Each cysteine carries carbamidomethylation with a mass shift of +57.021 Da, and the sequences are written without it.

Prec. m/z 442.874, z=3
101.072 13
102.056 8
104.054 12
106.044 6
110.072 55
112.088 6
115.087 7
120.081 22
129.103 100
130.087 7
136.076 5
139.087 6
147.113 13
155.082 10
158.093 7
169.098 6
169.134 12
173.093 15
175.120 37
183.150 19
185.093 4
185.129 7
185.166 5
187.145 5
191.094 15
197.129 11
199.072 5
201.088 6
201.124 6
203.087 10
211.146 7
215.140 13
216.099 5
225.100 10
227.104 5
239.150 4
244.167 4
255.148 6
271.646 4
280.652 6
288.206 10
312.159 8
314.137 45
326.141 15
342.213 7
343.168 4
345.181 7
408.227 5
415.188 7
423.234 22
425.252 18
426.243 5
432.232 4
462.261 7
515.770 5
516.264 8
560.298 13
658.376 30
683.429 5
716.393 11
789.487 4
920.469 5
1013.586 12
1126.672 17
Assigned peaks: 175.120 y1 +R, 423.234 y3 +TF, 560.298 y4 +H, 280.652 y4²⁺, 716.393 y6 +GV, 432.232 y7²⁺ +F, 158.093 y1-NH3, 271.646 y4-H2O²⁺, 515.770 y9-H2O²⁺, 516.264 y9-NH3²⁺, 101.072 imm. Q, 104.054 imm. M, 110.072 imm. H, 112.088 imm. R-NH3, 120.081 imm. F
Candidate: M(+15.99)MQGFGVHTFR
ID confidence: weak, 50%
Also possible: MM(+15.99)QGFGVHTFR, weak, 45%
The fragments leave the site open.
Protein match: Catalase (katE, A0ABY3ZCM1) | Location: 210-220 | Organism: Streptomyces rimosus

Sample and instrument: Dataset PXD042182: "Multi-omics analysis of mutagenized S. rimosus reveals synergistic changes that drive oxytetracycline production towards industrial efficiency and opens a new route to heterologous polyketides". This one is from Streptomyces rimosus subsp. rimosus. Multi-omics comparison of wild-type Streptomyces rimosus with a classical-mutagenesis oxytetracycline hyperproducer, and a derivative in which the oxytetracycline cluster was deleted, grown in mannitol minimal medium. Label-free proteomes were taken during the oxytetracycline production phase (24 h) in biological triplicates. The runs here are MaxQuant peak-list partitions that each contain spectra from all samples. Sample conditions: material: cells. Protein digestion was performed with trypsin. The measurements were made on Q Exactive HF. The software merged each recognised isotope cluster into one peak at charge 1.